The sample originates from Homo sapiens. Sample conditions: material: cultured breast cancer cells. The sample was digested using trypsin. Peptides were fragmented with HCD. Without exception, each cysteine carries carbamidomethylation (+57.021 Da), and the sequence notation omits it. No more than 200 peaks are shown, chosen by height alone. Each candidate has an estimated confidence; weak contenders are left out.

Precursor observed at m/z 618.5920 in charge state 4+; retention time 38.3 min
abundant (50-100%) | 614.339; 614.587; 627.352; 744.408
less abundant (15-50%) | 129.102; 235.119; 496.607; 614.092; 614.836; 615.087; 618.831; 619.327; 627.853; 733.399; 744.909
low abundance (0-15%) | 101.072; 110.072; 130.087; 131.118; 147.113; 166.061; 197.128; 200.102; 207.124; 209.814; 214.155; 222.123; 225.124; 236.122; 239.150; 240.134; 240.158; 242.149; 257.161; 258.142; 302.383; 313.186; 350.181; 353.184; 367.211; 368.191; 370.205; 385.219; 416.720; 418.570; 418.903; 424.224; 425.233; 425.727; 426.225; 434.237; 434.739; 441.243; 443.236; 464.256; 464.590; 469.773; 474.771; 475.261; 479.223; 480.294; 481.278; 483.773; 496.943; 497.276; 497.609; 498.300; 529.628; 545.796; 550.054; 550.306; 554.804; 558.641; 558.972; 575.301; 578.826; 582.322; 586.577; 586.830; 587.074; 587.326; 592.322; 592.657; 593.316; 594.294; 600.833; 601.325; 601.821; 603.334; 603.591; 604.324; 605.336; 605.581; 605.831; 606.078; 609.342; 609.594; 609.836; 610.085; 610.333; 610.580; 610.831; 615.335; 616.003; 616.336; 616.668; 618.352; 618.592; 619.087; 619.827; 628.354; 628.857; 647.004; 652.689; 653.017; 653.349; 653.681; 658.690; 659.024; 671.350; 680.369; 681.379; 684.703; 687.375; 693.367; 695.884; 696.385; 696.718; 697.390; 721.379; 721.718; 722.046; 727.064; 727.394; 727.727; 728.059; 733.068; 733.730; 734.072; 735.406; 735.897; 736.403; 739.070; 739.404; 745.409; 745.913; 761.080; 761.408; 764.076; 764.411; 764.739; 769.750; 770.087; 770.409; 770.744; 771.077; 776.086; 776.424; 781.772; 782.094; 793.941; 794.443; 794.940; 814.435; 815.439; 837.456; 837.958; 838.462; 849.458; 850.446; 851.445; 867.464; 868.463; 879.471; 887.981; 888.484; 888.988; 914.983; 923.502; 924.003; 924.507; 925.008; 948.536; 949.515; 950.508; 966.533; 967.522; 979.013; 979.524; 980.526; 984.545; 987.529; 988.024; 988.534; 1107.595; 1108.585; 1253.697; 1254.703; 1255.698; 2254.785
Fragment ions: 147.113 y1; 814.435 y7; 578.826 y10++; 1253.697 y11; 627.352 y11++; 418.570 y11+++; 695.884 y12++; 464.256 y12+++; 744.408 y13++; 496.607 y13+++; 793.941 y14++; 529.628 y14+++; 837.456 y15++; 558.641 y15+++; 887.981 y16++; 592.322 y16+++; 923.502 y17++; 616.003 y17+++; 987.529 y18++; 658.690 y18+++; 696.385 y19+++; 739.070 y20+++; 781.772 y21+++; 586.577 y21++++; 257.161 b2; 385.219 b3; 498.300 b4; 984.545 b9; 609.836 b11++; 733.068 b20+++; 129.102 y1-H2O; 130.087 y1-NH3; 258.142 y2-NH3; 735.406 y13-H2O++; 735.897 y13-NH3++; 879.471 y16-NH3++; 914.983 y17-NH3++; 979.013 y18-NH3++; 239.150 b2-H2O; 240.134 b2-NH3; 367.211 b3-H2O; 368.191 b3-NH3; 480.294 b4-H2O; 481.278 b4-NH3; 680.369 b6-NH3; 867.464 b8-H2O; 434.237 b8-H2O++; 966.533 b9-H2O; 967.522 b9-NH3; 483.773 b9-H2O++; 600.833 b11-H2O++; 601.325 b11-NH3++; 101.072 a1; 614.092 prec-H2O++++; 614.339 prec-NH3++++; 618.592 prec++++; 197.128 internal VP; 200.102 internal QA; 207.124 internal PH-CO; 214.155 internal QL-CO; 235.119 internal PH; 242.149 internal QL; 313.186 internal LQA; 441.243 internal QLQA; 110.072 H immonium; 236.122 internal PH M+1; 418.903 y11+++ M+1; 434.739 b8-H2O++ M+1; 464.590 y12+++ M+1; 496.943 y13+++ M+1; 497.276 y13+++ M+2; 497.609 y13+++ M+3; 558.972 y15+++ M+1; 586.830 y21++++ M+1; 592.657 y16+++ M+1; 601.821 b11-NH3++ M+1; 610.333 b11++ M+1; 610.831 b11++ M+2; 614.587 prec-NH3++++ M+1; 614.836 prec-NH3++++ M+2; 615.087 prec-NH3++++ M+3; 616.336 y17+++ M+1; 616.668 y17+++ M+2; 627.853 y11++ M+1; 628.354 y11++ M+2; 628.857 y11++ M+3; 659.024 y18+++ M+1; 696.718 y19+++ M+1; 733.399 b20+++ M+1; 733.730 b20+++ M+2; 736.403 y13-NH3++ M+1; 739.404 y20+++ M+1; 744.909 y13++ M+1; 745.409 y13++ M+2; 745.913 y13++ M+3; 794.443 y14++ M+1; 794.940 y14++ M+2; 837.958 y15++ M+1; 838.462 y15++ M+2; 888.484 y16++ M+1; 888.988 y16++ M+2; 924.003 y17++ M+1; 924.507 y17++ M+2; 925.008 y17++ M+3; 988.024 y18++ M+1; 1254.703 y11 M+1; 1255.698 y11 M+2
Best hit: QKQLQATSVPHPVSRPLNNTQK (99%)
Modifications: none | Elemental formula: C106H179N35O33 | Bonds covered: 15 of 21 | Protein's organism: Homo sapiens | Precursor neutral mass: 2470.339 Da